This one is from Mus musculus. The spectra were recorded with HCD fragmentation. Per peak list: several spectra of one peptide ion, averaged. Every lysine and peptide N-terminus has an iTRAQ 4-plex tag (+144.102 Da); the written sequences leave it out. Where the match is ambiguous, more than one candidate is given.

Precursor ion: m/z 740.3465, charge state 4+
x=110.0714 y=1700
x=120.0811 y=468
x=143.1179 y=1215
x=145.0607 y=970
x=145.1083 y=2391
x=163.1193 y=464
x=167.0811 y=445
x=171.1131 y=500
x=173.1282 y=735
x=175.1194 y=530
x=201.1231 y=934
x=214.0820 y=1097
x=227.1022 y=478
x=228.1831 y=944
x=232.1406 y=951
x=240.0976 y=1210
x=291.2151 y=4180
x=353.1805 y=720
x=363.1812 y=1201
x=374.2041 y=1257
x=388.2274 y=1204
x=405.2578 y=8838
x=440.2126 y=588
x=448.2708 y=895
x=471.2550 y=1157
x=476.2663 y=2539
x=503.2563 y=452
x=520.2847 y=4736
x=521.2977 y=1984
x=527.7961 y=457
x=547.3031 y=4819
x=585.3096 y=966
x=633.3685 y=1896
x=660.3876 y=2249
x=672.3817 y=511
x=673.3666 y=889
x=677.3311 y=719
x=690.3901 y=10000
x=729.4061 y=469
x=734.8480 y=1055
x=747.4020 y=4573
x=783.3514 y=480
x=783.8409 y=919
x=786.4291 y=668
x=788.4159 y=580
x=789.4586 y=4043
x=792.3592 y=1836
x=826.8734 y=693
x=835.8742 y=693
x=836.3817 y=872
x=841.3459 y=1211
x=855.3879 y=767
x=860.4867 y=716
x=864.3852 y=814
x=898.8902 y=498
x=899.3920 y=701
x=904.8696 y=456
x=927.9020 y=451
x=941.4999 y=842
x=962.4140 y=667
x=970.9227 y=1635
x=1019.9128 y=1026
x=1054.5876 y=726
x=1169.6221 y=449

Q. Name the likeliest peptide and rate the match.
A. SMLAISGHLDS[Phospho]DDDSGSGSLVGIDNK
Confidence: very strong

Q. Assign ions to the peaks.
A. [(110.0714, "H immonium"), (143.1179, "internal-GI-CO"), (145.0607, "internal-SG"), (145.1083, "intact tag"), (171.1131, "internal-GI"), (173.1282, "internal-IS-CO"), (201.1231, "internal-IS"), (232.1406, "b1"), (291.2151, "y1"), (363.1812, "b2"), (388.2274, "y2-NH3"), (405.2578, "y2"), (448.2708, "a3"), (471.2550, "b8^2+"), (476.2663, "b3"), (503.2563, "y3-NH3"), (520.2847, "y3"), (527.7961, "b9^2+"), (547.3031, "b4"), (585.3096, "b10^2+"), (633.3685, "y4"), (660.3876, "b5"), (672.3817, "y5-H2O"), (673.3666, "y5-NH3"), (677.3311, "b12-H3PO4^2+"), (690.3901, "y5"), (729.4061, "b6-H2O"), (734.8480, "b13-H3PO4^2+"), (783.8409, "b13^2+"), (786.4291, "b7-H2O"), (789.4586, "y6"), (792.3592, "b14-H3PO4^2+"), (835.8742, "b15-H3PO4^2+"), (836.3817, "b15-H3PO4^2+ 13C"), (841.3459, "b14^2+"), (864.3852, "b16-H3PO4^2+"), (941.4999, "b8"), (1019.9128, "b19-H2O^2+"), (1054.5876, "b9")]

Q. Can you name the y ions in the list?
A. y1, y2, y3, y4, y5 and y6.

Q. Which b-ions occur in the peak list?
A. b1, b2, b3, b4, b5, b8, b9, b10, b13 and b14.

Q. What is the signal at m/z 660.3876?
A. m/z 660.3876 is labelled b5, which refers to the first 5 residues (SMLAI), charge 1+.

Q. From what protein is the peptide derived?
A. TSC22 domain family protein 4 (Tsc22d4, Q9EQN3), residues 288 to 313.